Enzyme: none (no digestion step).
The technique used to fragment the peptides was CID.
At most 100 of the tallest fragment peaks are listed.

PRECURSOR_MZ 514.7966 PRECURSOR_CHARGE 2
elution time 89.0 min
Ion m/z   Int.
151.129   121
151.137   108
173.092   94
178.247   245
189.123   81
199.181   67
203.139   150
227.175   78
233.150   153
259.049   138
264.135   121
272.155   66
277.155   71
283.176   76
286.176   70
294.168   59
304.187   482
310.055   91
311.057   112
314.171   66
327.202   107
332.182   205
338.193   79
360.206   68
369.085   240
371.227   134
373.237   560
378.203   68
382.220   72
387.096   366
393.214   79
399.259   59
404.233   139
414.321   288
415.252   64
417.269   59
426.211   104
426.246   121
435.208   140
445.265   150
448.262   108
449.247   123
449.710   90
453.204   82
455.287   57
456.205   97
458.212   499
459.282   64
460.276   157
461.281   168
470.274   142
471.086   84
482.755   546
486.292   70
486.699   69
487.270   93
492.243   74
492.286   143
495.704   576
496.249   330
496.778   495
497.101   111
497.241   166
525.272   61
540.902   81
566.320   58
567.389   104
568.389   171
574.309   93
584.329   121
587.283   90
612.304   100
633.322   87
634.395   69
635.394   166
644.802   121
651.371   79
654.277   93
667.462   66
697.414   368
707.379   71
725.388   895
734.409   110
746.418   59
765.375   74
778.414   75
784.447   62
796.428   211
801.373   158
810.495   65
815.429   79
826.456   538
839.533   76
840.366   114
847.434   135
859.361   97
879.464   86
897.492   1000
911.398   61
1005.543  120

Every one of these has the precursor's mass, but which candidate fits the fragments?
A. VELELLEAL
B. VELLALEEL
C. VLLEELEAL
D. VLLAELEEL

Answer: C
Matched ions (b and y): 7 for A, 3 for B, 9 for C and 1 for D.

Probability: 0.85
Other contenders: ILEEVLEAL, 0.15
What each peak is for the leading candidate: 203.139 -> y2; 332.182 -> y3; 445.265 -> y4; 574.309 -> y5; 455.287 -> b4; 584.329 -> b5; 697.414 -> b6; 826.456 -> b7; 897.492 -> b8; 314.171 -> y3-H2O; 566.320 -> b5-H2O
Probable second peptide in the scan: LYTFSLATL (2+, m/z 514.79): 233.150 -> y2; 277.155 -> b2; 304.187 -> y3; 378.203 -> b3; 417.269 -> y4; 525.272 -> b4; 612.304 -> b5; 651.371 -> y6; 725.388 -> b6; 796.428 -> b7